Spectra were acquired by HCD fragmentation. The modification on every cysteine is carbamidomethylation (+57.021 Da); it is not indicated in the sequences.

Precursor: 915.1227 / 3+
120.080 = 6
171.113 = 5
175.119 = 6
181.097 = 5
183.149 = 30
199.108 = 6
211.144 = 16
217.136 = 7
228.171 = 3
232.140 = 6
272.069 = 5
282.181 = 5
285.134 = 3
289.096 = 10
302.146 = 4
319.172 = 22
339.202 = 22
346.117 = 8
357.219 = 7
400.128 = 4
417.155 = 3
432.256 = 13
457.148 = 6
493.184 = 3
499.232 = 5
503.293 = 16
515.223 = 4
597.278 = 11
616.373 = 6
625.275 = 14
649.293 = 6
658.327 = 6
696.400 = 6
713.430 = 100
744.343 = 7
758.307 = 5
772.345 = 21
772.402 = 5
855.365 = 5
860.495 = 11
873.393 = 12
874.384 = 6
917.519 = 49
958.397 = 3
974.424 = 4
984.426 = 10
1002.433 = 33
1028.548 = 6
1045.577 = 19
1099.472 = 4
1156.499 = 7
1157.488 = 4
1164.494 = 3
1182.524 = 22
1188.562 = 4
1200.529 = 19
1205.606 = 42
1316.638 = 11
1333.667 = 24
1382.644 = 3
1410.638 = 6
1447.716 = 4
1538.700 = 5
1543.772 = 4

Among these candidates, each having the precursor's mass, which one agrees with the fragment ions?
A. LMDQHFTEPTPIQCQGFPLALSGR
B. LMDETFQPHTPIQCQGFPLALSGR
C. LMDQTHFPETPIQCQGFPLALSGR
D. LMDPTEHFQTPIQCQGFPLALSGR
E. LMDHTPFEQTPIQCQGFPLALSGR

LMDQHFTEPTPIQCQGFPLALSGR, listed as A. Number of matched b and y ions: 20 for A, 17 for B, 18 for C, 17 for D and 17 for E.

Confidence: very likely, 90%
Annotation:
120.080  imm F
171.113  internal-PT-CO
175.119  y1+
181.097  internal-PT-H2O
183.149  internal-PI-CO
199.108  internal-PT
211.144  internal-PI
217.136  a2+
232.140  y2+
282.181  internal-PLA
285.134  internal-HF
289.096  internal-QC
302.146  y3-NH3+
319.172  y3+
339.202  internal-PIQ
346.117  internal-CQG
357.219  y7++
417.155  internal-QCQ
432.256  y4+
493.184  internal-CQGF
499.232  internal-PIQC
503.293  y5+
515.223  internal-HFTE
597.278  a5+
616.373  y6+
625.275  b5+
649.293  b11++
658.327  y12-H2O++
696.400  y7-NH3+
713.430  y7+
772.345  b6+
772.402  y14++
860.495  y8+
873.393  b7+
917.519  y9+
984.426  b8-H2O+
1002.433  b8+
1028.548  y10-NH3+
1045.577  y10+
1182.524  b10-H2O+
1200.529  b10+
1205.606  y11+
1316.638  y12-NH3+
1333.667  y12+